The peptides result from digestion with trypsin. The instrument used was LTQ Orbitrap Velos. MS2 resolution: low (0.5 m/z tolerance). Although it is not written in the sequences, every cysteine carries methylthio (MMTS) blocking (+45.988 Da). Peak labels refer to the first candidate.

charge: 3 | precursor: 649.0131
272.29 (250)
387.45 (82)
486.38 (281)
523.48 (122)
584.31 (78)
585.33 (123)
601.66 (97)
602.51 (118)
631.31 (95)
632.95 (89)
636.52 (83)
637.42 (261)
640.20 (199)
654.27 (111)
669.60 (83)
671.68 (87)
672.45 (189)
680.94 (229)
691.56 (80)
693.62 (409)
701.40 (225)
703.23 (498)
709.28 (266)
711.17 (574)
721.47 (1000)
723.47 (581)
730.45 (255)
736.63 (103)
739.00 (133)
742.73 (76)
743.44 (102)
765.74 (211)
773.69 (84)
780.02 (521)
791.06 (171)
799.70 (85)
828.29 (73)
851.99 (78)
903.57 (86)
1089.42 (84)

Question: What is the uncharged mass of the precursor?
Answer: Computed: 1944.017 Da. Method: (m/z − 1.00728) × 3.

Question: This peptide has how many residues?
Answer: 19 residues in total.

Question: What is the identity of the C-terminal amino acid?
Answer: Arginine, i.e. R.

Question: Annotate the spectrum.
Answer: y2 (272.29), y3 (387.45), y4 (486.38), b6 (584.31), y5 (585.33), b13^2 (637.42), b7-NH3 or y6-H2O (654.27), y6 (672.45), b14^2 (680.94), b15-H2O^2 (721.47), b15^2 (730.45), y7 (743.44), b16^2 (780.02), b17-H2O^2 (828.29), y16^2 (851.99), b11 (1089.42)

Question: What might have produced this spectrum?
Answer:
* AGNPIMSTVAFLASVVDPR | 99%